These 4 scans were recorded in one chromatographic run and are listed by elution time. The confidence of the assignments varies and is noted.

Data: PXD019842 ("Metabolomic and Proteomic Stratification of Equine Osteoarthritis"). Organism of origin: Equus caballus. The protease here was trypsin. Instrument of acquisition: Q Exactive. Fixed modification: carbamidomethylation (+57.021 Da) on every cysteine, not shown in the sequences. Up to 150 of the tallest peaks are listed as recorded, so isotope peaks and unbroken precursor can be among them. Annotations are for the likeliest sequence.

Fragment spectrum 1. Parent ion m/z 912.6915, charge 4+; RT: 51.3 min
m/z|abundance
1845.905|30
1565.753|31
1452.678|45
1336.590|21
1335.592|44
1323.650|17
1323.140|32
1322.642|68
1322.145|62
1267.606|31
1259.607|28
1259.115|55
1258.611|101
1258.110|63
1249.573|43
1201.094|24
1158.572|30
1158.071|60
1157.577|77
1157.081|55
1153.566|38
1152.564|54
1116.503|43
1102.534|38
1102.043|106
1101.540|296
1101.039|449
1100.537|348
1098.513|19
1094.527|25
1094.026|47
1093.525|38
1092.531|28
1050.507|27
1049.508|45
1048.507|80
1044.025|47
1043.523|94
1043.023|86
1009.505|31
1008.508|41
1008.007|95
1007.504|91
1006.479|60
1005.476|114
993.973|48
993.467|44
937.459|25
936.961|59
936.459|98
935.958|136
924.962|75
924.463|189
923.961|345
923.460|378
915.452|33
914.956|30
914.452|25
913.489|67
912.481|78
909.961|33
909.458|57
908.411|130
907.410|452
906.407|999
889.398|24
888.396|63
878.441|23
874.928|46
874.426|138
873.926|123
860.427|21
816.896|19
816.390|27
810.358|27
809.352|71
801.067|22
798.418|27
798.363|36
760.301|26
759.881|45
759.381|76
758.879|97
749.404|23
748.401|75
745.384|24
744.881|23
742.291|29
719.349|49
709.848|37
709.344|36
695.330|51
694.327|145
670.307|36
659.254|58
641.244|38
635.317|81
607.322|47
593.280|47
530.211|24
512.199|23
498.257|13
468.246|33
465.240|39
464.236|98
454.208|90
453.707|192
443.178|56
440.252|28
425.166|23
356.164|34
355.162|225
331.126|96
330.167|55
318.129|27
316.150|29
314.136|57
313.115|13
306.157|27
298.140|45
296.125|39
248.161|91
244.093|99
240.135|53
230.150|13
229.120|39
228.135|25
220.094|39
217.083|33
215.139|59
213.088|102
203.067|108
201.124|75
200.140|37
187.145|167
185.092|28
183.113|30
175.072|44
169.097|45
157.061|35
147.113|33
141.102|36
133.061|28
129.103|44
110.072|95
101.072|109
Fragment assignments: y_1 at 147.11; y_2 at 248.16; y_4 at 464.24; y_5 at 593.28; y_6 at 694.33; y_7 at 809.35; y_8 at 906.41; y_8^2 at 453.71; y_9 at 1005.48; y_12 at 1335.59; b_2 at 215.14; b_3 at 330.17; b_5 at 498.26; b_6 at 635.32; b_7 at 748.40; b_10 at 1048.51; b_14^2 at 744.88; b_16^2 at 873.93; b_17 at 1845.91; b_17^2 at 923.46; b_19^2 at 1007.50; b_20^2 at 1043.02; b_21^2 at 1100.54; b_22^2 at 1157.08; b_24^2 at 1258.11; b_25^2 at 1322.15; y_1-18 at 129.10; y_2-18 at 230.15; y_8-18 at 888.40; y_10-17 at 1116.50; b_17-18^2 at 914.45; a_2 at 187.15; a_6 at 607.32; int PA-28 at 141.10; int PA at 169.10; int SD-28 at 175.07; int LS-18 at 183.11; int DP-28 at 185.09; int VQ-28 at 200.14; int LS at 201.12; int SD at 203.07; int DP at 213.09; int DT at 217.08; int VQ at 228.14; int LD at 229.12; int PAA at 240.14; int QN(deam) at 244.09; int PDT-18 at 296.13; int DLS-18 at 298.14; int PAH at 306.16; int SDQ-18 at 313.12; int PDT at 314.14; int DLS at 316.15; int TES at 318.13; int SDQ at 331.13; int PAAD at 355.16; int PDTE at 443.18; int PAADL at 468.25; int PDTES at 530.21; int PDTESE at 659.25; imm. Q at 101.07; imm. H at 110.07; int PAAD M+1 at 356.16; y_8^2 M+1 at 454.21; y_4 M+1 at 465.24; y_6 M+1 at 695.33; b_14^2 M+1 at 745.38; b_7 M+1 at 749.40; y_7 M+1 at 810.36; b_16^2 M+1 at 874.43; b_16^2 M+2 at 874.93; y_8-18 M+1 at 889.40; y_8 M+1 at 907.41; y_8 M+2 at 908.41; b_17-18^2 M+1 at 914.96; b_17-18^2 M+2 at 915.45; b_17^2 M+1 at 923.96; b_17^2 M+2 at 924.46; b_17^2 M+3 at 924.96; y_9 M+1 at 1006.48; b_19^2 M+1 at 1008.01; b_19^2 M+2 at 1008.51; b_20^2 M+1 at 1043.52; b_20^2 M+2 at 1044.03; b_10 M+1 at 1049.51; b_10 M+2 at 1050.51; b_21^2 M+1 at 1101.04; b_21^2 M+2 at 1101.54; b_21^2 M+3 at 1102.04; b_22^2 M+1 at 1157.58; b_22^2 M+2 at 1158.07; b_22^2 M+3 at 1158.57; b_24^2 M+1 at 1258.61; b_24^2 M+2 at 1259.12; b_24^2 M+3 at 1259.61; b_25^2 M+1 at 1322.64; b_25^2 M+2 at 1323.14; b_25^2 M+3 at 1323.65; y_12 M+1 at 1336.59
Best hit: TLDPAHLGQN(deam)GVQREEVPAADLSDQVPDTESETK
Assignment confidence: fairly high, 90%
Could also be: TLDPAHLGQ(deam)NGVQREEVPAADLSDQVPDTESETK (very low, 5%)
These differ only in where the modification sits.

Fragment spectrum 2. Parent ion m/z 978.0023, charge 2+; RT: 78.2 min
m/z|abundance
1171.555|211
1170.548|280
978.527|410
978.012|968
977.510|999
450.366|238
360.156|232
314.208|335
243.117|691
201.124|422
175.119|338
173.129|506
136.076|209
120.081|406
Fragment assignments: none
Best hit: unidentified

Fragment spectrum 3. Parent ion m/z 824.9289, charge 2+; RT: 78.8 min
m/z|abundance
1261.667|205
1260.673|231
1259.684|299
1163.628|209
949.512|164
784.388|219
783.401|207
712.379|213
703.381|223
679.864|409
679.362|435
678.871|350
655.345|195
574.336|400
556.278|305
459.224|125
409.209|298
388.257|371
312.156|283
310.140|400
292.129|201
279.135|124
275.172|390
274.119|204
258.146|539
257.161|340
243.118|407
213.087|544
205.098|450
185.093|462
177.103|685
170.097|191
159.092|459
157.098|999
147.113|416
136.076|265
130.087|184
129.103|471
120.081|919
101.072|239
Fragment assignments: y_1 at 147.11; y_2 at 275.17; y_3 at 388.26; y_4 at 574.34; y_5 at 703.38; y_7 at 949.51; y_11^2 at 679.36; b_2 at 205.10; b_3 at 292.13; y_1-18 at 129.10; y_1-17 at 130.09; y_2-18 at 257.16; y_2-17 at 258.15; b_3-18 at 274.12; a_2 at 177.10; int SP-28 at 157.10; int SP at 185.09; int PD at 213.09; int PPD at 310.14; int PDV at 312.16; int PPDV at 409.21; int PDVF at 459.22; int PPDVF at 556.28; int PPDVFV at 655.35; imm. Q at 101.07; imm. F at 120.08; imm. W at 159.09; y_11^2 M+1 at 679.86
Best hit: GFSPPDVFVQ(deam)WLQK
Assignment confidence: high, 98%

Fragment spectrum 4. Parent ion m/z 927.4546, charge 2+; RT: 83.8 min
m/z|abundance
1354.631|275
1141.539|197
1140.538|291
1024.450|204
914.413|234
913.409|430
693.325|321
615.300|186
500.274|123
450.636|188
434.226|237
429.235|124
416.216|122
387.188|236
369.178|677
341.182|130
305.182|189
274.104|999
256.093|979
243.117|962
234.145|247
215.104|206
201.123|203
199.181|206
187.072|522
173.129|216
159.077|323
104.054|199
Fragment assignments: y_2 at 234.15; y_3 at 305.18; y_4 at 434.23; y_6 at 693.33; y_8 at 913.41; y_10 at 1140.54; y_12 at 1354.63; b_2 at 187.07; b_3 at 274.10; b_4 at 387.19; b_5 at 500.27; b_6 at 615.30; y_4-18 at 416.22; y_9-17 at 1024.45; b_3-18 at 256.09; b_4-18 at 369.18; a_2 at 159.08; int SL-28 at 173.13; int SL at 201.12; int DV at 215.10; int SLLD at 429.24; imm. M at 104.05; y_8 M+1 at 914.41; y_10 M+1 at 1141.54
Best hit: DASLLDVVQGYMQQ(deam)ASK
Assignment confidence: fairly high, 90%
Could also be: DASLLDVVQGYMQ(deam)QASK (very low, 5%)
These differ only in where the modification sits.